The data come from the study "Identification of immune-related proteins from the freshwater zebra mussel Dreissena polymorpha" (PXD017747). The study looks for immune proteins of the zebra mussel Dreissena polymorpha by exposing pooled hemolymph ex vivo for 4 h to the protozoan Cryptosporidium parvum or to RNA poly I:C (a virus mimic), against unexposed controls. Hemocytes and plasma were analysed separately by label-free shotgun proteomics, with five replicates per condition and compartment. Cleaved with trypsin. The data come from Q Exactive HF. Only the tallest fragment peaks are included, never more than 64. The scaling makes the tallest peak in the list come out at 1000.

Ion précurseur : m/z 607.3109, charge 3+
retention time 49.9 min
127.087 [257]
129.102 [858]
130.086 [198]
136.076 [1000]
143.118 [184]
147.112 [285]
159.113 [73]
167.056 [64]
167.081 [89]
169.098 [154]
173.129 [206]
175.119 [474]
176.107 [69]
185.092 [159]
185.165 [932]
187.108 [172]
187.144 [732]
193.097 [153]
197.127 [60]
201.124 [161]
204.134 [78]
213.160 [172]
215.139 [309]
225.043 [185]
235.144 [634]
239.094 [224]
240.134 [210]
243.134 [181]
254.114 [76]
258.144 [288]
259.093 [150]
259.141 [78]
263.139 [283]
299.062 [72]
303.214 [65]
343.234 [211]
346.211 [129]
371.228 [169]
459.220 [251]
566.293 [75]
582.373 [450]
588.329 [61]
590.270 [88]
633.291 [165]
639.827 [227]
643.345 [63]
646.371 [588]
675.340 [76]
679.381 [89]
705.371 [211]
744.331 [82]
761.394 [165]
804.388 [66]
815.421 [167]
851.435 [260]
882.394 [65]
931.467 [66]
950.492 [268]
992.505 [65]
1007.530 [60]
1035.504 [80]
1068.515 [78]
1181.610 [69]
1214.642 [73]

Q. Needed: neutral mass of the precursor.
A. 1818.911 Da, found by subtracting 1.00728 from the m/z and multiplying the difference by 3.

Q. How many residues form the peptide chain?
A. A total of 16 residues.

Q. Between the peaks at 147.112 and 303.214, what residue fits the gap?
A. Observed difference: 156.102. Matching residue: arginine (R). Residue mass: 156.101.

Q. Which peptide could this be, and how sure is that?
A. VLEEAPSSFVDPVM(ox)RK
Certainty: secure
Close rivals: n/a

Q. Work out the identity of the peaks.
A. 129.102: y1-18 | 130.086: y1-17 | 147.112: y1 | 185.165: a2 | 213.160: b2 | 303.214: y2 | 459.220: internal FVDP | 582.373: y5-64 | 639.827: y11^2 | 643.345: y12-64^2 | 646.371: y5 | 675.340: y12^2 | 761.394: y6 | 804.388: y14^2 | 1007.530: y8 | 1181.610: y10 | 1214.642: y11-64

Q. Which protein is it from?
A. Propionyl-CoA carboxylase alpha chain, mitochondrial (DPMN_138067, A0A9D4JEA1), residues 270 to 285.

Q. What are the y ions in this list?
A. y1, y2, y5, y6, y8, y10, y11, y12 and y14.